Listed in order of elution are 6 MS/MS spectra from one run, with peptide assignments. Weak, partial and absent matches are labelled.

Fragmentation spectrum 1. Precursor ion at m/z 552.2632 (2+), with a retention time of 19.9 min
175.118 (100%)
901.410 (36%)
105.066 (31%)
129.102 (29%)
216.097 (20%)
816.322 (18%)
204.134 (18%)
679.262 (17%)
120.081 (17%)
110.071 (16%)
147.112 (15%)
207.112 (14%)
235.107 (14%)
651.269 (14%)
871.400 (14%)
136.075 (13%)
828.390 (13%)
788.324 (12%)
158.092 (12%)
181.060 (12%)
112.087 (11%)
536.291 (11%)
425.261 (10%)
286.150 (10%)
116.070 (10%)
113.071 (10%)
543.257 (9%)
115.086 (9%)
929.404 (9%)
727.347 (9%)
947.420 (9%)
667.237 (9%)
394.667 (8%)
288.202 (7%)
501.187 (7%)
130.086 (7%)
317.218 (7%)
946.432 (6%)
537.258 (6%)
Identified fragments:
110.071 → H immonium
112.087 → R-NH3 immonium
158.092 → y1-NH3+
175.118 → y1+
216.097 → b2+
288.202 → y2+
425.261 → y3+
543.257 → p-H2O++
651.269 → a7+
679.262 → b7+
788.324 → a8+
816.322 → b8+
871.400 → y8-NH3+
901.410 → a9+
929.404 → b9+
Leading candidate: SQTGPGEHLR, carrying a sodium ion in place of a proton (+21.982 Da) at an undetermined site [very weak, 35%]

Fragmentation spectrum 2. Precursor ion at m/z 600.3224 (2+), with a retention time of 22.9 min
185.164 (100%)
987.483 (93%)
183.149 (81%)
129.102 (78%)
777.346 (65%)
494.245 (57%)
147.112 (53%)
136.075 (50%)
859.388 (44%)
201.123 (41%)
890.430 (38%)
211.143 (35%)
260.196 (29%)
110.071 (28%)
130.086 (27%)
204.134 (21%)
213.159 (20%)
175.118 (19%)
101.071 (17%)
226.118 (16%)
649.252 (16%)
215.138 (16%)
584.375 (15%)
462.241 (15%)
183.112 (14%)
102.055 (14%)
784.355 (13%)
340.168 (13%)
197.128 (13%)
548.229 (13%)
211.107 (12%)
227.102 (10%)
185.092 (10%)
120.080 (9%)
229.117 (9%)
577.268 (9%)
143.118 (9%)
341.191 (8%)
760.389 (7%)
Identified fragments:
102.055 → E immonium
110.071 → H immonium
129.102 → y1-H2O+
130.086 → y1-NH3+
147.112 → y1+
183.149 → int. PL-CO
185.164 → a2+
197.128 → int. VP
204.134 → y2+
211.143 → int. PL
213.159 → b2+
341.191 → y3+
494.245 → y9++
548.229 → int. PLAED[Cation:Na]
577.268 → y5+
760.389 → b7+
777.346 → y7+
890.430 → y8+
987.483 → y9+
Leading candidate: LVPLAEDVHGK plus a sodium ion in place of a proton (+21.982 Da), site not determined [strong, 90%]

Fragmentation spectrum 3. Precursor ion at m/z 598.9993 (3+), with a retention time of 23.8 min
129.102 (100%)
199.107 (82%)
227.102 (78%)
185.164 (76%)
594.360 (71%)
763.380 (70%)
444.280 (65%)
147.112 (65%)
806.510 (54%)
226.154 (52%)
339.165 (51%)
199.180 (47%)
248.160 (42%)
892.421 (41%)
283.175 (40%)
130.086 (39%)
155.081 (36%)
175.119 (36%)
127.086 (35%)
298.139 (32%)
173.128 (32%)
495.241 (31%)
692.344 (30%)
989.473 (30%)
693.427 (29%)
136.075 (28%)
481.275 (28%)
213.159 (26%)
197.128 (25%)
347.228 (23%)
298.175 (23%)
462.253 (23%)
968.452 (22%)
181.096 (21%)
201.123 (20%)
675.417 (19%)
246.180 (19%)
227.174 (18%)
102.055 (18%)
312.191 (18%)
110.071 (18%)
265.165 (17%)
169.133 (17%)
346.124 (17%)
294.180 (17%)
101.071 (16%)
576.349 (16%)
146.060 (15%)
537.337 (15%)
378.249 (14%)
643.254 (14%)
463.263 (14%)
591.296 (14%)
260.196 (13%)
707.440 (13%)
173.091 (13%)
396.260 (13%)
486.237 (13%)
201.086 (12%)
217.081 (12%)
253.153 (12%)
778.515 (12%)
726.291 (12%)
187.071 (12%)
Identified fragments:
102.055 → E immonium
129.102 → y1-H2O+
130.086 → y1-NH3+
147.112 → y1+
185.164 → a2+
213.159 → b2+
246.180 → y2+
283.175 → int. GPK
294.180 → int. PTL-H2O
298.139 → int. PEA
312.191 → int. PTL
346.124 → int. TED
347.228 → y3+
396.260 → int. LGPK
462.253 → y4+
486.237 → y9-H2O++
495.241 → y9++
537.337 → int. PKPTL
591.296 → y5+
643.254 → int. PEATED
675.417 → b7-H2O+
692.344 → y6+
693.427 → b7+
763.380 → y7+
778.515 → a8+
806.510 → b8+
892.421 → y8+
989.473 → y9+
Leading candidate: VLGPKPTLPEATEDTVK [very strong, 99%]
Mods: none | Molecular formula: C80H135N19O27 | Precursor mass error: -0.8 ppm | Termini: one end was not made by the enzyme

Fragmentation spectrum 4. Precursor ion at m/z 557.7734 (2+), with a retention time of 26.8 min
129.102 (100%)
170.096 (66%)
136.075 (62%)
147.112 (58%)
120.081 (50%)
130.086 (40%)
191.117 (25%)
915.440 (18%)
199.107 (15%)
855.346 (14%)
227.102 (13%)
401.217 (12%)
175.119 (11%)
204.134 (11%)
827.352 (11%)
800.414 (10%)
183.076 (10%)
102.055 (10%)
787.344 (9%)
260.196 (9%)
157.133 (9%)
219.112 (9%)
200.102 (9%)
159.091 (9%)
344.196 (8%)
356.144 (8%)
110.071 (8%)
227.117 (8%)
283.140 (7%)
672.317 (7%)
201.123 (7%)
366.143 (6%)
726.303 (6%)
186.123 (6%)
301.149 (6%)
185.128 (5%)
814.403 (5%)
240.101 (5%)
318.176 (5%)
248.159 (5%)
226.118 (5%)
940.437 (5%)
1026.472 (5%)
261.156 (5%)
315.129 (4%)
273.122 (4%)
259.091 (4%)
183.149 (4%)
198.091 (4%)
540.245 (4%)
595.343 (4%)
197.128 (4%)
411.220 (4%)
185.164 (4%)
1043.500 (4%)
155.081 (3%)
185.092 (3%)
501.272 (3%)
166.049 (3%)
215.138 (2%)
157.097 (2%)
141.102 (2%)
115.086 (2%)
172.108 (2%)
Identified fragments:
102.055 → E immonium
120.081 → F immonium
129.102 → y1-H2O+
130.086 → y1-NH3+
147.112 → y1+
172.108 → a2+
183.076 → b2-NH3+
200.102 → b2+
260.196 → y2+
315.129 → b3+
411.220 → y3+
800.414 → y6+
827.352 → a7+
855.346 → b7+
915.440 → y7+
1026.472 → y8-NH3+
1043.500 → y8+
Leading candidate: AQDFLEELK plus a sodium ion in place of a proton (+21.982 Da), site not determined [strong, 90%]

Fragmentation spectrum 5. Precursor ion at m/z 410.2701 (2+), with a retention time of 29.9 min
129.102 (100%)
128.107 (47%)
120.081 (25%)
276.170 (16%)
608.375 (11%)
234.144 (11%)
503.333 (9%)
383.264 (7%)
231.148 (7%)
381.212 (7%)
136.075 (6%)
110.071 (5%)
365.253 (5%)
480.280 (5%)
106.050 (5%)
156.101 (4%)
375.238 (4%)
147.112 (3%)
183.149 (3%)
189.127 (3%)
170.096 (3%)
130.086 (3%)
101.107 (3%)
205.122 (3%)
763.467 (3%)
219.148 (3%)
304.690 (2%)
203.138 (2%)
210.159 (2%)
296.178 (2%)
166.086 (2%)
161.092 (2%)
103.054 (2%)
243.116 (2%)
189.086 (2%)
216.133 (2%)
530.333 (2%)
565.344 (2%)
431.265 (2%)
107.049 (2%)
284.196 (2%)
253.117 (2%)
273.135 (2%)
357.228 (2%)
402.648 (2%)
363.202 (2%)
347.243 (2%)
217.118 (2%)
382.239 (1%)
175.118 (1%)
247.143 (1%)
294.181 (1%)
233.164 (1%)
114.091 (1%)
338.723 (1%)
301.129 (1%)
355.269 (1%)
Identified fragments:
101.107 → K immonium
120.081 → F immonium
129.102 → y1-H2O+
130.086 → y1-NH3+
147.112 → y1+
216.133 → y2-H2O+
217.118 → y2-NH3+
234.144 → y2+
363.202 → y3-H2O+
381.212 → y3+
480.280 → y4+
Leading candidate: LLIVFSK [moderate, 70%]

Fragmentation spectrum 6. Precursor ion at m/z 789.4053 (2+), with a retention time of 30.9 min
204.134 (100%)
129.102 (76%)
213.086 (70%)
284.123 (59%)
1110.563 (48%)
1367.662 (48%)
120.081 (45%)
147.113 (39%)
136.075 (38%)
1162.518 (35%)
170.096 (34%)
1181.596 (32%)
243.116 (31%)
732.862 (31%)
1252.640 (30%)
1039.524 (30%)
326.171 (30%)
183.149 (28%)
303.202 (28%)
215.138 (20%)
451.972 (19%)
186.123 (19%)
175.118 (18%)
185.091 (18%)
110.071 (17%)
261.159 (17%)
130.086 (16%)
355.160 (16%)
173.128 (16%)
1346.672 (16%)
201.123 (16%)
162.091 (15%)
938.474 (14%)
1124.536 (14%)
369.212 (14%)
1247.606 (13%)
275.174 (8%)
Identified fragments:
129.102 → y1-H2O+
130.086 → y1-NH3+
147.113 → y1+
183.149 → a2+
185.091 → int. PD-CO
186.123 → y2-H2O+
204.134 → y2+
213.086 → int. PD
284.123 → int. PDA
303.202 → y3+
326.171 → b3+
355.160 → int. PDAA
732.862 → y14++
938.474 → y8+
1039.524 → y9+
1110.563 → y10+
1162.518 → b11+
1181.596 → y11+
1252.640 → y12+
1367.662 → y13+
Leading candidate: LPDAAATELEELVGK with a sodium ion in place of a proton (+21.982 Da); the site is not settled [strong, 90%]

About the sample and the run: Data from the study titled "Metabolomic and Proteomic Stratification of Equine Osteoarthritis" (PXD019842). This one is from Equus caballus. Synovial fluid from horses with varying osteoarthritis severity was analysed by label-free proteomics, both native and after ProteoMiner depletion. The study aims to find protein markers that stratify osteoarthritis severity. The sample: material: synovial fluid; extract: ProteoMiner depleted. The digest was prepared with trypsin. Recorded on Q Exactive.